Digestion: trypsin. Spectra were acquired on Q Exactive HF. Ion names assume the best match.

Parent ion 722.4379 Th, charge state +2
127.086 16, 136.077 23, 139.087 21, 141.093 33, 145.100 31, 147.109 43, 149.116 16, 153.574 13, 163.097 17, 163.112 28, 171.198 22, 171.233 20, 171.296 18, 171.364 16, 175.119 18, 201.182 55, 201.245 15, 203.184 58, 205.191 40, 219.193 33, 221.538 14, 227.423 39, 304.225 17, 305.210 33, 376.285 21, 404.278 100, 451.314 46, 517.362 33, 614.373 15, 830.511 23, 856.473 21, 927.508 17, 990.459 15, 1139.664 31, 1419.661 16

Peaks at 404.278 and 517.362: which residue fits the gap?
The spacing of 113.084 matches leucine or isoleucine (L/I), whose residue mass is 113.084.

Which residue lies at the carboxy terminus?
The residue is lysine (K).

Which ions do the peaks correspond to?
ion	m/z
Imm-Y	136.077
cleaved tag	305.210
a1	376.285
b1	404.278
y1	451.314
b2	517.362
y2	614.373
b5	830.511
y4	856.473
y5	927.508

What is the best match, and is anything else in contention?
* [iTRAQ8plex]-VLANQYK[iTRAQ8plex] (prob. 95%)

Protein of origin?
Adenylosuccinate synthetase isozyme 2 (ADSS2, A0A452F9N2), residues 197 to 203; number of other genes with the same peptide: 1.